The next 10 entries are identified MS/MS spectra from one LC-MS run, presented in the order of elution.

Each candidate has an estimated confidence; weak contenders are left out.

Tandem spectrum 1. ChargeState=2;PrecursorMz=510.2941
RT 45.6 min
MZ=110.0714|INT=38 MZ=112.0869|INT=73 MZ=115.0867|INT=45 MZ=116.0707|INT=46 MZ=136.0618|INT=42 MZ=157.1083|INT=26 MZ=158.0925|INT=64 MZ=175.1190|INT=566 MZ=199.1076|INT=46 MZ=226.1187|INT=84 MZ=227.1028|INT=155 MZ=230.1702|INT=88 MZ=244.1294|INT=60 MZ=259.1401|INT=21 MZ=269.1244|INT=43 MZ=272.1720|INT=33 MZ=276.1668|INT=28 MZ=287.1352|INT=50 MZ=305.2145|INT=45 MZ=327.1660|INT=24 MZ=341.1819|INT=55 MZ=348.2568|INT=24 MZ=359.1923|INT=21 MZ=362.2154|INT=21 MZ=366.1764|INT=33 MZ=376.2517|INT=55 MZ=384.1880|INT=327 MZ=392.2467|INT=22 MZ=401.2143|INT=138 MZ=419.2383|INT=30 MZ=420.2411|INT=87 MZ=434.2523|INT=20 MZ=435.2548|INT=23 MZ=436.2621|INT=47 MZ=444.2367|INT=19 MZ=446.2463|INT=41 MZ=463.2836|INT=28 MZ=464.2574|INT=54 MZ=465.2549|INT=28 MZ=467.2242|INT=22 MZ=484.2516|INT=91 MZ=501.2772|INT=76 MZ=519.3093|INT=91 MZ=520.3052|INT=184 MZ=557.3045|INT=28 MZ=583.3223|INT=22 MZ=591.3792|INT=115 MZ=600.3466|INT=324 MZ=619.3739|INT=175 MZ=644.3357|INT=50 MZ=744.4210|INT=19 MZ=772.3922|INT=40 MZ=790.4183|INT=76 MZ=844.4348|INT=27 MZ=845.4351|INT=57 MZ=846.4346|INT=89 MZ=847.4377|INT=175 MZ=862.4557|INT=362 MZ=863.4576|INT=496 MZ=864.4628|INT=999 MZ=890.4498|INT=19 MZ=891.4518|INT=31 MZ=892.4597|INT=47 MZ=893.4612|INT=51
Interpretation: [+304.2071]-ASGVPER (confidence 99%)
Formula: C37[13C]7H75N11[15N]2O14
Monoisotopic mass: 1018.5732 Da
Error: +0.4 ppm
Taxon: Homo sapiens
Measured neutral mass: 1018.574 Da
Interpreted peaks: 175.1190: y(1), 401.2143: y(3), 557.3045: y(5), 644.3357: y(6), 376.2517: b(1), 463.2836: b(2), 520.3052: b(3), 619.3739: b(4), 157.1083: y(1)-H2O, 158.0925: y(1)-NH3, 287.1352: y(2)-NH3, 384.1880: y(3)-NH3, 348.2568: a(1), 591.3792: a(4), 226.1187: int(SGV-H2O), 244.1294: int(SGV), 341.1819: int(SGVP), 112.0869: imm(R-NH3), 305.2145: intact tag

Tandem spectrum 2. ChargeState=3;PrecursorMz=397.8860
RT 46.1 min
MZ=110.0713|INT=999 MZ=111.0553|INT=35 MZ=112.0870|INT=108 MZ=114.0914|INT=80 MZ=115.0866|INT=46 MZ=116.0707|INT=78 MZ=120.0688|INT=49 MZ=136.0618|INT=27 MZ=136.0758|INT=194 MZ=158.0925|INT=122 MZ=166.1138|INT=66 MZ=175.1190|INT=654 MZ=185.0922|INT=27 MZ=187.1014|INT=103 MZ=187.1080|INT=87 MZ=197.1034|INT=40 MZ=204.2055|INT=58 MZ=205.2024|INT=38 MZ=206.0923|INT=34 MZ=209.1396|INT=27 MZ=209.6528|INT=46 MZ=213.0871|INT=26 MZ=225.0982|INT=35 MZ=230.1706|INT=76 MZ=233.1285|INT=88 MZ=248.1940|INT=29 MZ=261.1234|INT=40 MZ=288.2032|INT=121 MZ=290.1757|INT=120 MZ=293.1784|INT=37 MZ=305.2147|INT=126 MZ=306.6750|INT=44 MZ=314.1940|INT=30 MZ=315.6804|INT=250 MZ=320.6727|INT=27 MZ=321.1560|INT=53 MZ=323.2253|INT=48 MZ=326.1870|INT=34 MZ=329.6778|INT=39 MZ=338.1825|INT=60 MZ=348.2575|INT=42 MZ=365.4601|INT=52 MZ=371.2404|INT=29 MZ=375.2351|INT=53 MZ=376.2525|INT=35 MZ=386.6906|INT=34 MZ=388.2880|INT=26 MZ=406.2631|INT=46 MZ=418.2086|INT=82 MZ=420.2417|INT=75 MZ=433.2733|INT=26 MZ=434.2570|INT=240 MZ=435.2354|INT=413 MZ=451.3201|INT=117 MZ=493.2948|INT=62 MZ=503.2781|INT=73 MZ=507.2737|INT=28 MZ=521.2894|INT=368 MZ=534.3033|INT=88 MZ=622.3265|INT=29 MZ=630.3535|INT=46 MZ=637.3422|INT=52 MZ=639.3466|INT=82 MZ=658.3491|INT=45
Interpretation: [+304.2071]-ESHVPYR (confidence 99%)
Formula: C47[13C]7H83N13[15N]2O15
Monoisotopic mass: 1190.6369 Da
Error: -0.6 ppm
Taxon: Homo sapiens
Measured neutral mass: 1190.636 Da
Interpreted peaks: 175.1190: y(1), 338.1825: y(2), 435.2354: y(3), 534.3033: y(4), 434.2570: b(1), 521.2894: b(2), 658.3491: b(3), 329.6778: b(3)++, 158.0925: y(1)-NH3, 321.1560: y(2)-NH3, 418.2086: y(3)-NH3, 503.2781: b(2)-H2O, 320.6727: b(3)-H2O++, 406.2631: a(1), 493.2948: a(2), 630.3535: a(3), 197.1034: int(SH-CO), 225.0982: int(SH), 233.1285: int(PY-CO), 261.1234: int(PY), 110.0713: imm(H), 112.0870: imm(R-NH3), 136.0758: imm(Y), 305.2147: intact tag

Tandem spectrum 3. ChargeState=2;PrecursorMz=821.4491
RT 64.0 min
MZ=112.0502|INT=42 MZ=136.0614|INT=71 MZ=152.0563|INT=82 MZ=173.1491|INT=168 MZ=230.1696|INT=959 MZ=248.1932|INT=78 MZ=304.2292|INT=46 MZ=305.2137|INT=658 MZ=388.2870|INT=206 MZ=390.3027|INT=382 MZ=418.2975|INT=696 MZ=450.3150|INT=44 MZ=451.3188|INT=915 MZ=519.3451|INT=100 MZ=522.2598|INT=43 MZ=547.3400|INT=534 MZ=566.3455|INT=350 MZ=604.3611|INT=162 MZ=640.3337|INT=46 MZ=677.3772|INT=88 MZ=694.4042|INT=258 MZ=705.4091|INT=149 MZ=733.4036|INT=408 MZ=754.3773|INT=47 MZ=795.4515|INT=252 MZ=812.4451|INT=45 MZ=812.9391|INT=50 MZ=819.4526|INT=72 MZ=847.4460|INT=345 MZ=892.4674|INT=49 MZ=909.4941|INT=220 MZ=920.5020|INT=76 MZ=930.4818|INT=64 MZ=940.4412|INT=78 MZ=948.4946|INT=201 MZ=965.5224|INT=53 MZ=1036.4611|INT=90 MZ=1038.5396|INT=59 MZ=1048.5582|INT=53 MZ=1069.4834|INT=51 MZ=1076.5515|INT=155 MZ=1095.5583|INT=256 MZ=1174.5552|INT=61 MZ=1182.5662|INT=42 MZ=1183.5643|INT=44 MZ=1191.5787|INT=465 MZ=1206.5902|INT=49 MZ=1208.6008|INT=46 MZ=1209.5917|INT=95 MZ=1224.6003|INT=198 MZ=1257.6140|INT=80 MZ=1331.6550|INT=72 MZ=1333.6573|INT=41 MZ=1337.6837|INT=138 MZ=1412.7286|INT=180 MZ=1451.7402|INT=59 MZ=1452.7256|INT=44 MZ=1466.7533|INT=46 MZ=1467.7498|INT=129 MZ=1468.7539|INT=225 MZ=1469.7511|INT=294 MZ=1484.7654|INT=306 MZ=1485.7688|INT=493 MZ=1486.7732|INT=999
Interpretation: [+304.2071]-LEGENTQDK[+304.2071] (confidence 99%)
Formula: C57[13C]14H118N14[15N]4O25
Monoisotopic mass: 1640.8867 Da
Error: -1.8 ppm
Taxon: Homo sapiens
Measured neutral mass: 1640.884 Da
Interpreted peaks: 451.3188: y(1), 566.3455: y(2), 694.4042: y(3), 795.4515: y(4), 909.4941: y(5), 1038.5396: y(6), 1095.5583: y(7), 1224.6003: y(8), 418.2975: b(1), 547.3400: b(2), 604.3611: b(3), 733.4036: b(4), 847.4460: b(5), 948.4946: b(6), 1076.5515: b(7), 1191.5787: b(8), 677.3772: y(3)-NH3, 892.4674: y(5)-NH3, 1206.5902: y(8)-H2O, 930.4818: b(6)-H2O, 1174.5552: b(8)-NH3, 390.3027: a(1), 519.3451: a(2), 705.4091: a(4), 819.4526: a(5), 920.5020: a(6), 1048.5582: a(7), 812.4451: precursor-H2O++, 812.9391: precursor-NH3++, 305.2137: intact tag

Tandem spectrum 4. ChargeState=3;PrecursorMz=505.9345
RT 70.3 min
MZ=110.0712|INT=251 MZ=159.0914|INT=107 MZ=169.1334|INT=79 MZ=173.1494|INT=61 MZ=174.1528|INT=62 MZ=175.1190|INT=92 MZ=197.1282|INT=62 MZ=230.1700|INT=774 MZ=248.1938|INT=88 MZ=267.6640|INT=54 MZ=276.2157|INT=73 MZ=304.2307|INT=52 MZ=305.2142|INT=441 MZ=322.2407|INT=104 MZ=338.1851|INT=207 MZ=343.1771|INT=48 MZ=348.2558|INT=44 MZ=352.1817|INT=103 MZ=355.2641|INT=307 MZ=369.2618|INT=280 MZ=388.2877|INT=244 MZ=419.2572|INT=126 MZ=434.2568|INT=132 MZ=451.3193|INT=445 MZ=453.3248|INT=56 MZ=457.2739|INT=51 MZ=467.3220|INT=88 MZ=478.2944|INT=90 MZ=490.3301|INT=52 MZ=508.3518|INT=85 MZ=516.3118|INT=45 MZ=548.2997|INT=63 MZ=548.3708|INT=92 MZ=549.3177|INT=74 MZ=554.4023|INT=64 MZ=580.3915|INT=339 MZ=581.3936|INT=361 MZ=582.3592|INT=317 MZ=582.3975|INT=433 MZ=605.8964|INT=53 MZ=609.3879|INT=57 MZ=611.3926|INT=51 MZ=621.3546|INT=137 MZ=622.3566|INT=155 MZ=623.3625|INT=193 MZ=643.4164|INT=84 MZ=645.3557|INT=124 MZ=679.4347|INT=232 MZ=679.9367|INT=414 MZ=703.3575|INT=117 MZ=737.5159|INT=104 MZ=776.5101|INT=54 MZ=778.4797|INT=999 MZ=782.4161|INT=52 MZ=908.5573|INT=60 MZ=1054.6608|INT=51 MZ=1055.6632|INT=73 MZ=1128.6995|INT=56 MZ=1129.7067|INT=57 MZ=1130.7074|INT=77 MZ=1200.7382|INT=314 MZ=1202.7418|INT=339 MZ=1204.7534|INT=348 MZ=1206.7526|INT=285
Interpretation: [+304.2071]-ENWHEEVLR (confidence 90%)
Formula: C61[13C]7H103N17[15N]2O20
Monoisotopic mass: 1514.7802 Da
Error: +0.9 ppm
Taxon: Homo sapiens
Measured neutral mass: 1514.782 Da
Interpreted peaks: 175.1190: y(1), 516.3118: y(4), 645.3557: y(5), 782.4161: y(6), 434.2568: b(1), 548.2997: b(2), 369.2618: y(3)-H2O, 110.0712: imm(H), 159.0914: imm(W), 305.2142: intact tag

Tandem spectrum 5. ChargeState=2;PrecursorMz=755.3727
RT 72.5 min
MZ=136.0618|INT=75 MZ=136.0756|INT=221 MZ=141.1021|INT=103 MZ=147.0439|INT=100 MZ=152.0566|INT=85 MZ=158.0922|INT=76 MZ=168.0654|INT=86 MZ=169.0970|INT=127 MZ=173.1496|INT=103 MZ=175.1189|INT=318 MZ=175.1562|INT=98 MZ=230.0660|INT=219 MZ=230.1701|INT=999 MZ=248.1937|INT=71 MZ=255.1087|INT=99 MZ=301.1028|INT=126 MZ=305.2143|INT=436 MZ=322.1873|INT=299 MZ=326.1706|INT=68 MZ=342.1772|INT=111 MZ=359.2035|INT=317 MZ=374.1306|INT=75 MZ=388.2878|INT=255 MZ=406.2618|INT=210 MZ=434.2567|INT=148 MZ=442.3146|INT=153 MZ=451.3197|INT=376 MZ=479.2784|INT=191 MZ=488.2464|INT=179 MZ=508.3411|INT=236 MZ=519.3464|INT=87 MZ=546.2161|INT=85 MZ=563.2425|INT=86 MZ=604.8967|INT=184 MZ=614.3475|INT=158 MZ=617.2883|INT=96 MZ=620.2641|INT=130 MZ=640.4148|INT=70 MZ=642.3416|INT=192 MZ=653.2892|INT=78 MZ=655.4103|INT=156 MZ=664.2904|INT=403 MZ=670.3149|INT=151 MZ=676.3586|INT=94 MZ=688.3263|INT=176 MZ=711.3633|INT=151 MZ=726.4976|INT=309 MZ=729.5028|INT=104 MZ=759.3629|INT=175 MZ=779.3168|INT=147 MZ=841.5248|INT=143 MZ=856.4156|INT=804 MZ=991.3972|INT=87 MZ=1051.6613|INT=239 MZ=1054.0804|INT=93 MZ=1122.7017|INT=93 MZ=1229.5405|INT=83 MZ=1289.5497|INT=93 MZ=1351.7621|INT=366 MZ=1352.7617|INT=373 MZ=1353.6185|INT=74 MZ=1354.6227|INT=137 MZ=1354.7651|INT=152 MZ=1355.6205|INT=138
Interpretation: [+304.2071]-TIPDDTPMC[+57.0215]R (confidence 90%)
Formula: C56[13C]7H105N15[15N]2O21S2
Monoisotopic mass: 1508.7288 Da
Error: +1.4 ppm
Taxon: Homo sapiens
Measured neutral mass: 1508.731 Da
Interpreted peaks: 175.1189: y(1), 563.2425: y(4), 664.2904: y(5), 779.3168: y(6), 991.3972: y(8), 406.2618: b(1), 519.3464: b(2), 158.0922: y(1)-NH3, 546.2161: y(4)-NH3, 305.2143: intact tag

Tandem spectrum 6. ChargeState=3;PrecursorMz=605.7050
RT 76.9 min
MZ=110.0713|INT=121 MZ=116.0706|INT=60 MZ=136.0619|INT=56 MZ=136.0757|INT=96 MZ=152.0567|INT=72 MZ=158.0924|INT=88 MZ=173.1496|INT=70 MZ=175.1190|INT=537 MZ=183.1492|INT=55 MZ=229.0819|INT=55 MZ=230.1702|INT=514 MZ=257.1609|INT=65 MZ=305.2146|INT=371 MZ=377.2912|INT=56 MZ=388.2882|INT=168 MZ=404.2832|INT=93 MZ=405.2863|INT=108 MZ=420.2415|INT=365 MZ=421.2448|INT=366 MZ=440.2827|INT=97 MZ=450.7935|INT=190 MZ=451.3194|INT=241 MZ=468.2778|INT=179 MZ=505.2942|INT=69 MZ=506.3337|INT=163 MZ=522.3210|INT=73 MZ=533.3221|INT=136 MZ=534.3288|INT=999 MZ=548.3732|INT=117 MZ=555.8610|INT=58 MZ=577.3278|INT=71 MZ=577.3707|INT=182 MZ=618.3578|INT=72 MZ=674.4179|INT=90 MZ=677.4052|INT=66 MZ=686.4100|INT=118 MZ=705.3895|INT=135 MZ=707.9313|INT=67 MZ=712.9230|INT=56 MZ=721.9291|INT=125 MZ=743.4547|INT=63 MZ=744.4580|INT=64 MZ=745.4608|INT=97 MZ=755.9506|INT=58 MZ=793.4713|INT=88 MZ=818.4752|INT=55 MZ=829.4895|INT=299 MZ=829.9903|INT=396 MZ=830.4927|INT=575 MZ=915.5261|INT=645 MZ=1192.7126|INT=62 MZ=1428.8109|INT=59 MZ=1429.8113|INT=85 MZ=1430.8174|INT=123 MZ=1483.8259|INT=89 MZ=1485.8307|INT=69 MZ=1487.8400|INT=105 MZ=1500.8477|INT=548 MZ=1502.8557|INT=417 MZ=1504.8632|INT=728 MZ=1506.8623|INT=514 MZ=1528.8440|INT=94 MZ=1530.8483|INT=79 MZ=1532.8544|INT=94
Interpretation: [+304.2071]-YK[+304.2071]PLSSSAVVR (confidence 99%)
Formula: C70[13C]14H141N17[15N]4O22
Monoisotopic mass: 1814.0911 Da
Error: +1.1 ppm
Taxon: Homo sapiens
Measured neutral mass: 1814.093 Da
Interpreted peaks: 175.1190: y(1), 618.3578: y(6), 705.3895: y(7), 818.4752: y(8), 915.5261: y(9), 674.4179: y(10)++, 468.2778: b(1), 450.7935: b(2)++, 555.8610: b(4)++, 686.4100: b(7)++, 721.9291: b(8)++, 158.0924: y(1)-NH3, 257.1609: y(2)-NH3, 677.4052: b(7)-H2O++, 712.9230: b(8)-H2O++, 440.2827: a(1), 136.0757: imm(Y), 305.2146: intact tag

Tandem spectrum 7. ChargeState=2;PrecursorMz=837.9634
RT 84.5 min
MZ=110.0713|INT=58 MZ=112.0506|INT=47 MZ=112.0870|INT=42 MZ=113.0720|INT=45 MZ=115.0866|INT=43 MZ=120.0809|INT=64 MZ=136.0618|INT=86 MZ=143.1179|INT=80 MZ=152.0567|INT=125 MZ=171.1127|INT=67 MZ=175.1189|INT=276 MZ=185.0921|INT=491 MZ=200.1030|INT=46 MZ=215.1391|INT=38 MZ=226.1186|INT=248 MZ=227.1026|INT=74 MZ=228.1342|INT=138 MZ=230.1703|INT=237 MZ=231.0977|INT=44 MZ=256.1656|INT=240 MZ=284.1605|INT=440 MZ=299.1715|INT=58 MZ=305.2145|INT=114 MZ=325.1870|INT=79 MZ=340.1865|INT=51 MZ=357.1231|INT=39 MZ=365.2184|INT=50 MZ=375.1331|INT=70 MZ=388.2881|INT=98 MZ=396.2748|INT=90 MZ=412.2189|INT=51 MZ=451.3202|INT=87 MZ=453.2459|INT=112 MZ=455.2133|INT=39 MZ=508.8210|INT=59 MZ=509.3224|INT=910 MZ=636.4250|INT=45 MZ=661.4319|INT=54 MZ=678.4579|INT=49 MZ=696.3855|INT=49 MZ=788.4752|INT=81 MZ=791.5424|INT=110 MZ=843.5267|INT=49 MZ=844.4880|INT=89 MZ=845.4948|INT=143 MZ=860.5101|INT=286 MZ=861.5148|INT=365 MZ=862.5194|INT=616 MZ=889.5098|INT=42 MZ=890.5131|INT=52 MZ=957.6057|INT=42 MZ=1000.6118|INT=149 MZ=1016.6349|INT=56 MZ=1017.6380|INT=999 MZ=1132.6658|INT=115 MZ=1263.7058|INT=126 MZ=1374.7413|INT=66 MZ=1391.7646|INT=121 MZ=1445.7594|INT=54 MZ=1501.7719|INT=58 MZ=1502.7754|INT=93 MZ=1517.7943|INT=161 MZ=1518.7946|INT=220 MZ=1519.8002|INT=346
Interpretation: [+42.0106]-AAVQMDPELAK[+304.2071]R (confidence 99%)
Formula: C66[13C]7H124N18[15N]2O22S
Monoisotopic mass: 1673.9095 Da
Error: +1.6 ppm
Taxon: Homo sapiens
Measured neutral mass: 1673.912 Da
Interpreted peaks: 175.1189: y(1), 678.4579: y(3), 791.5424: y(4), 1017.6380: y(6), 509.3224: y(6)++, 1132.6658: y(7), 1263.7058: y(8), 1391.7646: y(9), 696.3855: y(9)++, 185.0921: b(2), 284.1605: b(3), 412.2189: b(4), 661.4319: y(3)-NH3, 1000.6118: y(6)-NH3, 1374.7413: y(9)-NH3, 256.1656: a(3), 143.1179: int(AV-CO), 171.1127: int(AV), 227.1026: int(PE), 228.1342: int(VQ), 299.1715: int(AVQ), 340.1865: int(PEL), 375.1331: int(QMD), 455.2133: int(DPEL), 843.5267: int(PELAK[+304.2071]), 112.0870: imm(R-NH3), 305.2145: intact tag

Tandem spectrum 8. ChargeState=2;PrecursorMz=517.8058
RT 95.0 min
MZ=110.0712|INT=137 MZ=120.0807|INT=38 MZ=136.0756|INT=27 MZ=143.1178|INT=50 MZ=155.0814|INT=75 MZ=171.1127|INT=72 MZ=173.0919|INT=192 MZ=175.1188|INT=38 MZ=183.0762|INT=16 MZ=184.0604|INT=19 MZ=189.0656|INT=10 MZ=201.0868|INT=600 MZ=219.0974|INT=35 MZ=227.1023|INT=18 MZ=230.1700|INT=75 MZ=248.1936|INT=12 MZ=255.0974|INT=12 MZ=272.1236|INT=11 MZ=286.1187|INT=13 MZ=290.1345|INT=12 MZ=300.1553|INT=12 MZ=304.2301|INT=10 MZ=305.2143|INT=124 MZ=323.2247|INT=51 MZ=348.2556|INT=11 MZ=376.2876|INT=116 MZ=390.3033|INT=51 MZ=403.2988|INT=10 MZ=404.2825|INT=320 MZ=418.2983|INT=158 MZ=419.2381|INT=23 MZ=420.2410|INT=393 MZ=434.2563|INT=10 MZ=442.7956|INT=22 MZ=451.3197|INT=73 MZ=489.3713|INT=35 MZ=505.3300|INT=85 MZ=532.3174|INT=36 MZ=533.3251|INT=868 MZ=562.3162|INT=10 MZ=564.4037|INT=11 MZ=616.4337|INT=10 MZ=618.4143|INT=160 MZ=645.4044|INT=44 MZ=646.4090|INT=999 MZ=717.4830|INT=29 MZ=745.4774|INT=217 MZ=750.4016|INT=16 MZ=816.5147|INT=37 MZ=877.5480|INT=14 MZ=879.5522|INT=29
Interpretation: [+304.2071]-DLIVAEA (confidence 85%); or something else (confidence 15%)
Formula: C40[13C]7H80N8[15N]2O15
Monoisotopic mass: 1033.5980 Da
Error: -0.9 ppm
Taxon: Homo sapiens
Measured neutral mass: 1033.597 Da
Interpreted peaks: 219.0974: y(2), 290.1345: y(3), 420.2410: b(1), 533.3251: b(2), 646.4090: b(3), 745.4774: b(4), 816.5147: b(5), 201.0868: y(2)-H2O, 272.1236: y(3)-H2O, 505.3300: a(2), 618.4143: a(3), 717.4830: a(4), 143.1178: int(VA-CO), 171.1127: int(VA), 300.1553: int(VAE), 305.2143: intact tag

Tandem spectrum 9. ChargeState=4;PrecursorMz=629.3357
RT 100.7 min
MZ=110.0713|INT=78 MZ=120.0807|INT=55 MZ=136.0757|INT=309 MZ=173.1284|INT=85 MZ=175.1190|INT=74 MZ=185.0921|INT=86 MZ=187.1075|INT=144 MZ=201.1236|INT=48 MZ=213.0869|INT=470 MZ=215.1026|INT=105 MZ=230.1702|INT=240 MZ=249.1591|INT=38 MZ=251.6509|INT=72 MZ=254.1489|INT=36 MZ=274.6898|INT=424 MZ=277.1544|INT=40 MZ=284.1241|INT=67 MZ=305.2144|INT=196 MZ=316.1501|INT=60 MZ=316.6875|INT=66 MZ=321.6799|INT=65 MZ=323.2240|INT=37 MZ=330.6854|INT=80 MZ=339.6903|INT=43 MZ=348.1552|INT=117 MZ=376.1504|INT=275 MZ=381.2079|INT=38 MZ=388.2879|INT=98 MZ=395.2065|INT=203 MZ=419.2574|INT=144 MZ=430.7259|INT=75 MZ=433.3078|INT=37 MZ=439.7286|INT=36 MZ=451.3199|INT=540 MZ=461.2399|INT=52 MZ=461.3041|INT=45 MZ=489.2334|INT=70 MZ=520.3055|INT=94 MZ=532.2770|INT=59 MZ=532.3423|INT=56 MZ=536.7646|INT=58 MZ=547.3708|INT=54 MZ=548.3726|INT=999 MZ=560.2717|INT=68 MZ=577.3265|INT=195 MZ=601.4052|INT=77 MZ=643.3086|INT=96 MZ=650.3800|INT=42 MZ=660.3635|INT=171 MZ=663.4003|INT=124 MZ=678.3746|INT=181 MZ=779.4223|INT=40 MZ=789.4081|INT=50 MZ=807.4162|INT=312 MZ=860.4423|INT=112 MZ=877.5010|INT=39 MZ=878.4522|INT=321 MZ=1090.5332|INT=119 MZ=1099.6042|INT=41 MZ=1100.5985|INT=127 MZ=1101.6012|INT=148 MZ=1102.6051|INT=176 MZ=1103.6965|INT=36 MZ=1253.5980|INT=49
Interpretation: [+304.2071]-NTGTEAPDYLATVDVDPK[+304.2071] (confidence 99%)
Formula: C98[13C]14H178N22[15N]4O38
Monoisotopic mass: 2513.3146 Da
Error: -0.4 ppm
Taxon: Homo sapiens
Measured neutral mass: 2513.314 Da
Interpreted peaks: 451.3199: y(1), 548.3726: y(2), 274.6898: y(2)++, 663.4003: y(3), 877.5010: y(5), 419.2574: b(1), 520.3055: b(2), 577.3265: b(3), 678.3746: b(4), 807.4162: b(5), 878.4522: b(6), 1090.5332: b(8), 1253.5980: b(9), 433.3078: y(1)-H2O, 660.3635: b(4)-H2O, 789.4081: b(5)-H2O, 860.4423: b(6)-H2O, 650.3800: a(4), 779.4223: a(5), 173.1284: int(TV-CO), 185.0921: int(PD-CO), 187.1075: int(VD-CO), 201.1236: int(TV), 213.0869: int(PD), 215.1026: int(VD), 249.1591: int(YL-CO), 277.1544: int(YL), 284.1241: int(APD), 316.1501: int(TVD), 376.1504: int(PDY), 489.2334: int(PDYL), 560.2717: int(PDYLA), 136.0757: imm(Y), 305.2144: intact tag

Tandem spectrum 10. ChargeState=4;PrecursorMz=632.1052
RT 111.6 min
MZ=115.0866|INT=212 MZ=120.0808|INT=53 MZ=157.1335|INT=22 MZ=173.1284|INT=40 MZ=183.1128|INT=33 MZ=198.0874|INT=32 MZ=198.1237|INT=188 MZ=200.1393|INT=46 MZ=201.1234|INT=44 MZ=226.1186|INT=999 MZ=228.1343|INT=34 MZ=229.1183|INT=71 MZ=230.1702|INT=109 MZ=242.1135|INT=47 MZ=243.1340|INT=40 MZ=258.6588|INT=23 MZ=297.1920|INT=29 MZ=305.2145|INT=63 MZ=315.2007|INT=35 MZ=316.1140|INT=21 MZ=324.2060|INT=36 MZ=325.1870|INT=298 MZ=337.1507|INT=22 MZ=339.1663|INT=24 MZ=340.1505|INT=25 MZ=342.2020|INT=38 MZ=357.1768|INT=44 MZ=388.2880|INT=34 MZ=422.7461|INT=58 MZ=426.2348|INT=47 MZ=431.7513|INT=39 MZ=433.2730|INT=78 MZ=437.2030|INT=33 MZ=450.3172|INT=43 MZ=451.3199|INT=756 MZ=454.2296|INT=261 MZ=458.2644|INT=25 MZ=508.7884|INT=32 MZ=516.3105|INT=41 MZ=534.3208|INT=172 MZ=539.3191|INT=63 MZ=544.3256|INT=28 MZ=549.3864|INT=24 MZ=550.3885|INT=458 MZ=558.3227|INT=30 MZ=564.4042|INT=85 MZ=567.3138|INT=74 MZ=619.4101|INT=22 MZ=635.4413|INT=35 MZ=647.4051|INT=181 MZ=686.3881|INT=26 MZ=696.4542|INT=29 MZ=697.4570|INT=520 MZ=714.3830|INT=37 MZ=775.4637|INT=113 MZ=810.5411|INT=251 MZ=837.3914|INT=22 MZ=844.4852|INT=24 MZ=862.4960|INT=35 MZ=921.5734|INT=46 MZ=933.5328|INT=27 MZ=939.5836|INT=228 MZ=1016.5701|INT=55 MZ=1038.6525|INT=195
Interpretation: [+304.2071]-QTLQSATVEAIEADEAIK[+304.2071] (confidence 99%)
Formula: C97[13C]14H187N23[15N]4O38
Monoisotopic mass: 2524.3881 Da
Error: +1.4 ppm
Taxon: Homo sapiens
Measured neutral mass: 2524.392 Da
Interpreted peaks: 451.3199: y(1), 564.4042: y(2), 635.4413: y(3), 433.2730: b(1), 534.3208: b(2), 647.4051: b(3), 775.4637: b(4), 862.4960: b(5), 933.5328: b(6), 516.3105: b(2)-H2O, 844.4852: b(5)-H2O, 1016.5701: b(7)-H2O, 619.4101: a(3), 316.1140: int(EAD), 305.2145: intact tag

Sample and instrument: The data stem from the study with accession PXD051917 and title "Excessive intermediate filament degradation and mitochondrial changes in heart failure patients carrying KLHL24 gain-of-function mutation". The sample was prepared from Homo sapiens. enzyme=trypsin. Instrument: Orbitrap Exploris 480, HCD.